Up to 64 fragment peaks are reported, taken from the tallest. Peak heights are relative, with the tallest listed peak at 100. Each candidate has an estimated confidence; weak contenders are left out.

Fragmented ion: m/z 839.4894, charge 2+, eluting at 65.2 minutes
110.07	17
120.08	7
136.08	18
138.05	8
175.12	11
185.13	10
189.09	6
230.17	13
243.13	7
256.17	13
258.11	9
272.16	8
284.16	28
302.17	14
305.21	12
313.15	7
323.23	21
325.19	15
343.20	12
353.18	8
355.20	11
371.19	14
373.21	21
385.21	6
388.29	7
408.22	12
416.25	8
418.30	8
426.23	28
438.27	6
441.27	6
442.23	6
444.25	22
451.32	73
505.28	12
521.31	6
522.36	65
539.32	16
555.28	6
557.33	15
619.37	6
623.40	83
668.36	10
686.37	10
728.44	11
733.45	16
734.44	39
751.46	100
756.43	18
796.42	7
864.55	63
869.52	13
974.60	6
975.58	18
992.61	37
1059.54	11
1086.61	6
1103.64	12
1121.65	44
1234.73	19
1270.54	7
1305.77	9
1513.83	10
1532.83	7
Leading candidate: TSLAALEQIQTAK[TMTpro] [0.99]
Modified residues: a TMTpro tag on K13
Precursor mass error: +0.5 ppm
Matched intensity: 78%
Bonds covered: 11 of 12
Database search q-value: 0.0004
Protein's organism: Rattus norvegicus
Observed mass: 1676.964 Da
Residues whose order the peaks leave open: T1-S2
Annotation:
110.07	17 <unassigned>
120.08	7 <unassigned>
136.08	18 <unassigned>
138.05	8 <unassigned>
175.12	11 <unassigned>
185.13	10 <int. LA>
189.09	6 <b2>
230.17	13 <unassigned>
243.13	7 <int. LE>
256.17	13 <int. LAA>
258.11	9 <int. EQ>
272.16	8 <int. SLA>
284.16	28 <b3-H2O>
302.17	14 <b3>
305.21	12 <whole tag>
313.15	7 <unassigned>
323.23	21 <unassigned>
325.19	15 <int. IQT-H2O>
343.20	12 <int. IQT>
353.18	8 <int. LEQ-H2O>
355.20	11 <b4-H2O>
371.19	14 <int. LEQ>
373.21	21 <b4>
385.21	6 <int. AALE>
388.29	7 <unassigned>
408.22	12 <unassigned>
416.25	8 <a5>
418.30	8 <unassigned>
426.23	28 <b5-H2O>
438.27	6 <unassigned>
441.27	6 <unassigned>
442.23	6 <int. ALEQ>
444.25	22 <b5>
451.32	73 <y1>
505.28	12 <unassigned>
521.31	6 <unassigned>
522.36	65 <y2>
539.32	16 <b6-H2O>
555.28	6 <unassigned>
557.33	15 <b6>
619.37	6 <unassigned>
623.40	83 <y3>
668.36	10 <b7-H2O>
686.37	10 <b7>
728.44	11 <unassigned>
733.45	16 <y4-H2O>
734.44	39 <y4-NH3>
751.46	100 <y4>
756.43	18 <unassigned>
796.42	7 <b8-H2O>
864.55	63 <y5>
869.52	13 <unassigned>
974.60	6 <y6-H2O>
975.58	18 <y6-NH3>
992.61	37 <y6>
1059.54	11 <unassigned>
1086.61	6 <unassigned>
1103.64	12 <y7-H2O>
1121.65	44 <y7>
1234.73	19 <y8>
1270.54	7 <unassigned>
1305.77	9 <y9>
1513.83	10 <unassigned>
1532.83	7 <unassigned>

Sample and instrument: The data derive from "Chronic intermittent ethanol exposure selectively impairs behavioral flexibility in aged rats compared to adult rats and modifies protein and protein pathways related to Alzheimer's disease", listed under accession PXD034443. The biological material was derived from Rattus norvegicus. Sample details: material: hippocampus; time: young adult (8 weeks old at start); tmt mix: ethanol gavage and water gavage rats; fraction: 22. The protein sample was treated with trypsin for digestion. The data come from Q Exactive HF.